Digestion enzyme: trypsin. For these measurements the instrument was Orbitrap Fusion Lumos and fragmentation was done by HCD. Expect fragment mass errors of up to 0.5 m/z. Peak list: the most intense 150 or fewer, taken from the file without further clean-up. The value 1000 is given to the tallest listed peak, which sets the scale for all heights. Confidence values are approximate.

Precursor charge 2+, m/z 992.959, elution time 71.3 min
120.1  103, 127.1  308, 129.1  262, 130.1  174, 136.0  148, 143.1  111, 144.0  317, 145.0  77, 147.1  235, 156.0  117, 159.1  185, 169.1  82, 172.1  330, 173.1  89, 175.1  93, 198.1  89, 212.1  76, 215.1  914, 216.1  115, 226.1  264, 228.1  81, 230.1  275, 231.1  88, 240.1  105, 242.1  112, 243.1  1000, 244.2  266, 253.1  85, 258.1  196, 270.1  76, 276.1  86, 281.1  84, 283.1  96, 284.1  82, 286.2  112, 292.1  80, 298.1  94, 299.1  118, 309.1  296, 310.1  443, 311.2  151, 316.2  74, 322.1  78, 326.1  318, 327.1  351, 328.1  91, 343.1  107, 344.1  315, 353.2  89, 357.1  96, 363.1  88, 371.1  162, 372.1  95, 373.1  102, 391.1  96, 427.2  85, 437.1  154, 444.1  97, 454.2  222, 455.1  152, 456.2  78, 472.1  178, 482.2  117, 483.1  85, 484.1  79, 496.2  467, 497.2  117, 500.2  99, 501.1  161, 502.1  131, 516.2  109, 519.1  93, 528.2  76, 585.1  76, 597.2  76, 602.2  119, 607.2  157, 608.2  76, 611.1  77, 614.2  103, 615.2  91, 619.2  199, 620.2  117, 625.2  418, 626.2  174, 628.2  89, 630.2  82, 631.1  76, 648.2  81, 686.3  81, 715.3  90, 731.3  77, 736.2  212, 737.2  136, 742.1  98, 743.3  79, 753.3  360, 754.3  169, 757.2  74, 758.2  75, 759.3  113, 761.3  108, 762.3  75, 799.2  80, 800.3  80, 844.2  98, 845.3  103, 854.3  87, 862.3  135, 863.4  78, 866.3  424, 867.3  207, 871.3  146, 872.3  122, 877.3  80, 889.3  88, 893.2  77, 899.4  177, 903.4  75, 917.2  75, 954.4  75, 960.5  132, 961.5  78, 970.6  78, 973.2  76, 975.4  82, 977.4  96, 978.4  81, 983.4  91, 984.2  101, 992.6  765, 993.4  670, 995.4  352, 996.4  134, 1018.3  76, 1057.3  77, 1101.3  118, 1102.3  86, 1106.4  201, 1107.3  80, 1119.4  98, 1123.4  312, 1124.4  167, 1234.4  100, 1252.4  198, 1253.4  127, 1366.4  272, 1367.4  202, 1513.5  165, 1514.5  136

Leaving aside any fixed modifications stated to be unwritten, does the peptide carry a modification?
Yes. Modification(s): carbamidomethylation on the N-terminus.

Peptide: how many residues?
Number of residues: 15.

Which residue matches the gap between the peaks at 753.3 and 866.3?
Difference 113.0, in line with leucine or isoleucine (L/I) (residue mass 113.1).

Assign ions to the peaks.
m/z 243.1: b2
m/z 215.1: a2
m/z 496.2: y3
m/z 310.1: y2
m/z 866.3: y6
m/z 625.2: y4
m/z 753.3: y5
m/z 995.4: y7
m/z 327.1: b3-NH3
m/z 172.1: b1
m/z 326.1: b3-H2O
m/z 144.0: a1
m/z 344.1: b3
m/z 1123.4: y8
m/z 1366.4: y10
m/z 226.1: b2-NH3
m/z 129.1: y1-H2O
m/z 147.1: y1
m/z 454.2: b4-H2O
m/z 736.2: y5-NH3
m/z 867.3: y6 isotope
m/z 1367.4: y10 isotope
m/z 619.2: b5
m/z 1252.4: y9
m/z 159.1: immonium W
m/z 472.1: b4
m/z 626.2: y4 isotope
m/z 754.3: y5 isotope
m/z 1124.4: y8 isotope
m/z 1513.5: y11
m/z 607.2: y4-H2O
m/z 136.0: immonium Y
m/z 1514.5: y11 isotope
m/z 862.3: b7
m/z 996.4: y7 isotope
m/z 1253.4: y9 isotope
m/z 602.2: b5-NH3
m/z 1101.3: b9-H2O
m/z 497.2: y3 isotope
m/z 120.1: immonium F
m/z 845.3: b7-NH3
m/z 844.2: b7-H2O
m/z 1119.4: b9
m/z 444.1: a4
m/z 715.3: b6-H2O
m/z 292.1: y2-H2O
m/z 863.4: b7 isotope
m/z 973.2: b8-NH3
m/z 316.2: a3

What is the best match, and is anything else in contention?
{"[Carbamidomethyl]-NATQFNEQELQEWYK": "85%"}

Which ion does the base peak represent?
The annotation at m/z 243.1 is b2, which stands for the first 2 residues (NA), charge 1+.

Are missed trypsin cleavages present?
It has none.

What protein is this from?
EF-hand domain-containing protein (A0A913YF21), residues 18 to 32.